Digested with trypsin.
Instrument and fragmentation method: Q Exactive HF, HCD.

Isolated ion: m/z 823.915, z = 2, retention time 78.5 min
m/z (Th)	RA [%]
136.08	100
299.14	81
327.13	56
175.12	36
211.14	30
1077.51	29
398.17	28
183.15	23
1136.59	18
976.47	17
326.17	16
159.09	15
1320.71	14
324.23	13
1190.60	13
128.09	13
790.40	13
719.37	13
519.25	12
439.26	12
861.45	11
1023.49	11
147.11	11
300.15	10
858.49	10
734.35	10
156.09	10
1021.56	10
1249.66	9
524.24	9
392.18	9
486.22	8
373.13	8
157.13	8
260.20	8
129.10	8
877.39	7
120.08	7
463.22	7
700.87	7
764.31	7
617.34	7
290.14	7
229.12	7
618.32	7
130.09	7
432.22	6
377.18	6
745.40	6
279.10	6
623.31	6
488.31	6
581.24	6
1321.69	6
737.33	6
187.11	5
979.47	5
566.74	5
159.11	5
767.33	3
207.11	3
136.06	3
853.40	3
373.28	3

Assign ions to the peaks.
147.11 → y1
260.20 → y2
373.28 → y3
488.31 → y4
617.34 → y5
745.40 → y6
858.49 → y7
1021.56 → y8
1136.59 → y9
1249.66 → y10
1320.71 → y11
327.13 → b2
398.17 → b3
129.10 → y1-H2O
130.09 → y1-NH3
299.14 → a2
229.12 → internal ID
279.10 → internal DY
373.13 → internal QED
392.18 → internal IDY
463.22 → internal YAID
486.22 → internal LQED
136.08 → immonium Y

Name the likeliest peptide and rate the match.
YYAIDYLQEDIIK, 99%